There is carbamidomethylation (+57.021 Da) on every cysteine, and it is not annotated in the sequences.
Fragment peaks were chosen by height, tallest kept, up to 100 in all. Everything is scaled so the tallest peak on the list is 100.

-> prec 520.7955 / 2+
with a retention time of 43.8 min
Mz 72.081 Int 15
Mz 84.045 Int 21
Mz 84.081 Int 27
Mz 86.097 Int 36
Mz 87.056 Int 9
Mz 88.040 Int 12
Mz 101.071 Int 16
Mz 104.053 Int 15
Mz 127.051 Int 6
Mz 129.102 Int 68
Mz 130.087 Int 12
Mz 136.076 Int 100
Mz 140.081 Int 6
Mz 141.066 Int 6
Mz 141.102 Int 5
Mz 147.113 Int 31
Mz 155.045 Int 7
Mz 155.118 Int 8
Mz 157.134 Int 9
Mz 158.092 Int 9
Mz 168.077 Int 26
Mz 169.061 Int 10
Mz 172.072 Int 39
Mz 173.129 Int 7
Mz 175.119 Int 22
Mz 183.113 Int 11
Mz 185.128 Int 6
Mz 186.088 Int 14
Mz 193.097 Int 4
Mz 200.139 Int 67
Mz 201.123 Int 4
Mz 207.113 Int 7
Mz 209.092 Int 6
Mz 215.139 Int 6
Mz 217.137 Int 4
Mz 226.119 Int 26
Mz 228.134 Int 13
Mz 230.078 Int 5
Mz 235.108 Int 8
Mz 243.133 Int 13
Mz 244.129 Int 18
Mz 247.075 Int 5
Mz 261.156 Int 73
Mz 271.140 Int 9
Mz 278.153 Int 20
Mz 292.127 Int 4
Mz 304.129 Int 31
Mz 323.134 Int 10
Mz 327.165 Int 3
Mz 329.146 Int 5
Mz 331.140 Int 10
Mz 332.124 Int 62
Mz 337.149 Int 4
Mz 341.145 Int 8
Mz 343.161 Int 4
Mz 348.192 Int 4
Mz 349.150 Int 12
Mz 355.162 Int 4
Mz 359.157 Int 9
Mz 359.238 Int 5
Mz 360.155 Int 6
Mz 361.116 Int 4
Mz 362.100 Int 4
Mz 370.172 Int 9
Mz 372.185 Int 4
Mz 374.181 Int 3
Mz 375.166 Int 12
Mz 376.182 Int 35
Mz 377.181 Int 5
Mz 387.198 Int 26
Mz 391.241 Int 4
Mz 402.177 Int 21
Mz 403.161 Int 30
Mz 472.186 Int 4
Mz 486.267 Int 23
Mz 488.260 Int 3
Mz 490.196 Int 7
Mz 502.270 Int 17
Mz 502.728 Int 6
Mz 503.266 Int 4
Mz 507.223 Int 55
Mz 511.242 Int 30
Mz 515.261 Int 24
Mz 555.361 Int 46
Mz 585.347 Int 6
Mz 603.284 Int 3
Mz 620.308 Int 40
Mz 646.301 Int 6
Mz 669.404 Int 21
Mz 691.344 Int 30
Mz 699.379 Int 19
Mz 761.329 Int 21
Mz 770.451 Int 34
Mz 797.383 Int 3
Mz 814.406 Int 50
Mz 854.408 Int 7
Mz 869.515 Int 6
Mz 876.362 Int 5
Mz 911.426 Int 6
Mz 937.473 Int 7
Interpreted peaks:
ion	m/z
y1	175.12
y3	359.24
y5	555.36
y6	669.40
y7	770.45
y8	869.52
b2	172.07
b3	271.14
b4	372.19
y1-NH3	158.09
b2-NH3	155.05
b4-NH3	355.16
immonium V	72.08
immonium L/I	86.10
immonium N	87.06
Candidates, best first:
1) GNVTNPVAIR [firm]
Mods: none
Elemental formula: C44H77N15O14
Monoisotopic mass: 1039.5774 Da
Matched intensity: 16%
Bond coverage: 6 of 9
Organism: Segatella baroniae
Observed mass: 1039.576 Da
Order not fixed by the main ion series: G1-N2, P6-V7, A8-I9
Looks chimeric with: QGYALMDNK, 2+, precursor 520.25. Ions: y1 147.11, b2 186.09, y2 261.16, b3 349.15, y3 376.18, y4 507.22, y5 620.31, y6 691.34, y7 854.41, y8 911.43

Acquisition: The origin of the sample is Segatella baroniae B14. Prevotella bryantii B14 was grown anaerobically with or without monensin (ethanol vehicle control) and sampled over 72 h for label-free proteomics. The design compares monensin-treated and control cultures across time points, with triplicate cultures. Protein extraction, SDS-PAGE, in-gel tryptic digest, STAGE tips; nano-LC (C18, 110 min gradient) on Q Exactive HF-X, label-free quantification with MaxQuant. Sample conditions: strain: B14; material: cells; medium: M2-B. Digestion of the proteins employed trypsin. Precursors were fragmented using HCD.